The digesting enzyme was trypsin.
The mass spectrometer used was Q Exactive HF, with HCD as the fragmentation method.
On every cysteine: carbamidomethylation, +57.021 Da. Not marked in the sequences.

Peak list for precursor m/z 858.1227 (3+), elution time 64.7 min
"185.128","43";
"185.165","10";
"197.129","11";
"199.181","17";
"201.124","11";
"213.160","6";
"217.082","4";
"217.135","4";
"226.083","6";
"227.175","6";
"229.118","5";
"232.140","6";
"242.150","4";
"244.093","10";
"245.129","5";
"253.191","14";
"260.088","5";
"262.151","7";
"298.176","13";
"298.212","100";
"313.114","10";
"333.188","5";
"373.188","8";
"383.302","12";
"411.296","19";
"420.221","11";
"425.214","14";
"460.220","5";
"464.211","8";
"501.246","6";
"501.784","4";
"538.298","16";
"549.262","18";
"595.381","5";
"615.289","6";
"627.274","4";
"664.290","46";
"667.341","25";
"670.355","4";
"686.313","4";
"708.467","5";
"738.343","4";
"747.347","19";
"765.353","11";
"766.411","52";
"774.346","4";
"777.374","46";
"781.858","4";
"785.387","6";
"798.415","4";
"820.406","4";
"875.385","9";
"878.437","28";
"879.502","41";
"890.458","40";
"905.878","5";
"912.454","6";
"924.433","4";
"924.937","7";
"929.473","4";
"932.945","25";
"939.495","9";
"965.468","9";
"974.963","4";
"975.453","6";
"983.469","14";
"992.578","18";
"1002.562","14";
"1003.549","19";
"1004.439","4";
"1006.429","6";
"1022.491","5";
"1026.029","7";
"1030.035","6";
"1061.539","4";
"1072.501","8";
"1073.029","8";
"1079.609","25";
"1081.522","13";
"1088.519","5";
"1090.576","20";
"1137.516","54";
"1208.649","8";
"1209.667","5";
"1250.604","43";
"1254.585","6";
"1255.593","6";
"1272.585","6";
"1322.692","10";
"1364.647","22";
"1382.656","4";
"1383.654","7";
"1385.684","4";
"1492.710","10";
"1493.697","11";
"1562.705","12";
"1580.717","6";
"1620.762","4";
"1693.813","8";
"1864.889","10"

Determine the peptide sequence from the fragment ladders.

With m/z 858.1227 and charge 3+, the precursor has a neutral mass of 2571.346 Da.

We read the y series from the C-terminus, starting from water plus a proton (19.018):
y2 232.140: +213.122 = tentatively G + R, or N + V, order unknown
y3 333.188: +101.048 = T
y4 420.221: +87.033 = S
y5 549.262: +129.041 = E
y6 664.290: +115.028 = D
y7 777.374: +113.084 = L/I
y8 890.458: +113.084 = L/I
y9 1003.549: +113.091 = L/I
y10 1090.576: +87.027 = S
y11 1250.604: +160.028 = C(+57.02)
y12 1364.647: +114.043 = N
y13 1492.710: +128.063 = Q
y14 1620.762: +128.052 = Q
y16 1864.889: +244.127 = tentatively F + P, or L/I + M, order unknown
The whole peptide (MH+) lies 707.46 above the last y ion, matching an unassigned stretch

b series | from N-terminus | start H+ (1.007):
b2 185.128: +184.121 = tentatively A + L/I, order unknown
b3 298.212: +113.084 = L/I
b4 411.296: +113.084 = L/I
b(n) 708.467: +297.171 = an unassigned stretch

Reading, N- to C-terminus: (184.121 Da)LL(297.171 Da)(244.127 Da)QQNCSLLLDEST(213.122 Da) (unresolved stretches are given as masses). I and L are not distinguished.

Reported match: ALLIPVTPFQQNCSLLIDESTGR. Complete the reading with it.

- AL: calculated 184.121, observed 184.121
- PVT: calculated 297.169, observed 297.171
- PF: calculated 244.121, observed 244.127
- GR: calculated 213.123, observed 213.122
Total: 2571.337 Da calculated, 2571.346 Da from the precursor.

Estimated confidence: high, 99%
Interpreted peaks:
ion	m/z
y2	232.140
y3	333.188
y4	420.221
y5	549.262
y6	664.290
y7	777.374
y8	890.458
y9	1003.549
y10	1090.576
y11	1250.604
y12	1364.647
y13	1492.710
y14	1620.762
y16	1864.889
y16++	932.945
y17++	983.469
y19++	1081.522
b2	185.128
b3	298.212
b4	411.296
b7	708.467
y13-NH3++	738.343
y16-NH3++	924.433
y17-NH3++	974.963
a4	383.302
int. PV	197.129
int. LL-CO	199.181
int. VT	201.124
int. ES	217.082
int. PF-CO	217.135
int. LL	227.175
int. ID	229.118
int. PF	245.129
int. PVT	298.176
int. PFQ	373.188
int. PFQQ	501.246
int. PFQQN	615.289
int. PVTPFQ	670.355
y16-NH3++ isotope	924.937